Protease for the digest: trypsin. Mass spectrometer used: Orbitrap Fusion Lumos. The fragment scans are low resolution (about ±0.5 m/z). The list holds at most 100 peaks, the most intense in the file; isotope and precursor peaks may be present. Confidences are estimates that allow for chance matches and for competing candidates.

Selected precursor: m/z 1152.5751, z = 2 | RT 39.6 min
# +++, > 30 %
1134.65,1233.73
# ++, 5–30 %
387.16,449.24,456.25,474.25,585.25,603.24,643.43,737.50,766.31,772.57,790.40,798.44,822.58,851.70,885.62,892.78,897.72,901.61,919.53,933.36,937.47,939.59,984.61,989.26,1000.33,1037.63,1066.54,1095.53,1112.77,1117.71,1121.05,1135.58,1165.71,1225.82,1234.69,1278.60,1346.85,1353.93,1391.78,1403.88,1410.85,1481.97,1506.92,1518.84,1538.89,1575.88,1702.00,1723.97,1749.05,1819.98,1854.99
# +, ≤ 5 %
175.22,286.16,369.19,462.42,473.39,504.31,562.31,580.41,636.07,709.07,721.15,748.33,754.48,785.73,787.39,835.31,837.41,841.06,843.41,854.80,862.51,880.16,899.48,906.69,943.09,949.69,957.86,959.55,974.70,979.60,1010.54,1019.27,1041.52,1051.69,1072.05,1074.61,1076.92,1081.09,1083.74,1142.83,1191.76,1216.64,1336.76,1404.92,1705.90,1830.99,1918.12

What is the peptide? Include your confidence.
1. (ac)-SEQSEYGAGQIQVLEGLQAVR (confidence 0.99)

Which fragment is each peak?
175.22 is y1, 369.19 is b3-H2O, 387.16 is b3, 456.25 is b4-H2O, 473.39 is y4, 474.25 is b4, 585.25 is b5-H2O, 603.24 is b5, 643.43 is y6, 748.33 is b6-H2O, 754.48 is y7-H2O, 766.31 is b6, 772.57 is y7, 851.70 is y16 2+, 885.62 is y8, 933.36 is b9-H2O, 959.55 is y18 2+, 984.61 is y9, 1112.77 is y10, 1225.82 is y11, 1336.76 is y12-NH3, 1353.93 is y12, 1391.78 is a13, 1410.85 is y13, 1481.97 is y14, 1538.89 is y15, 1702.00 is y16, 1830.99 is y17, 1918.12 is y18